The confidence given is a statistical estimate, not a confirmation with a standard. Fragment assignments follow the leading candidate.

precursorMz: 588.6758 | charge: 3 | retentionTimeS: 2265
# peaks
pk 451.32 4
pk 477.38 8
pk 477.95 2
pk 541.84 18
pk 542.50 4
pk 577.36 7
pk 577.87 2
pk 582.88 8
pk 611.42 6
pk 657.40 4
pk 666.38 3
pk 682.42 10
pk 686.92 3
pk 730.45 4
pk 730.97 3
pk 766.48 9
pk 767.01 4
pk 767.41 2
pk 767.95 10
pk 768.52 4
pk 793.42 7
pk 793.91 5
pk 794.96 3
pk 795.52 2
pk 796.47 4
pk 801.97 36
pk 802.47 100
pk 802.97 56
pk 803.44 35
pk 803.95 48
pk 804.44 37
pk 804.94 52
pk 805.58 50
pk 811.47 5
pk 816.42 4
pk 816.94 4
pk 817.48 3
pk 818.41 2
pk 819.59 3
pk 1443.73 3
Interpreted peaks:
m/z 451.32: y1
m/z 611.42: y2
m/z 682.42: y3
m/z 811.47: y4
m/z 686.92: y6++
m/z 477.38: b3++
m/z 541.84: b4++
m/z 577.36: b5++
m/z 657.40: b6++
m/z 793.42: y4-H2O
m/z 796.47: a2
m/z 582.88: precursor-H2O+++
Putative peptide: (+304.21)-SK(+304.21)EEAC(+57.02)K(+304.21)
P(correct): 0.90
Modified residues: a TMTpro tag on the N-terminus, a TMTpro tag on K2, carbamidomethylation on C6 and a TMTpro tag on K7
Formula: C57[13C]21H133N13[15N]6O23S
Calculated monoisotopic mass: 1763.0069 Da
Error: -0.8 ppm
Intensity explained: 15%
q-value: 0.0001
From protein: Trifunctional purine biosynthetic protein adenosine-3 (GART, P22102)
Taxon: Homo sapiens
Neutral mass: 1763.006 Da

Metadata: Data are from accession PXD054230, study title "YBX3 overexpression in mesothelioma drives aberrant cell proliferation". Species of origin: Homo sapiens. Experimental condition: material: cultured cells; mixed conditions: mesothelioma patient-derived cell lines 7T, 8T, 13T and healthy primary control cells. The proteins underwent trypsin digestion. Fragment spectra were generated by CID and measured on Orbitrap Fusion Lumos. Fragment masses are of low resolution, good to about 0.5 m/z.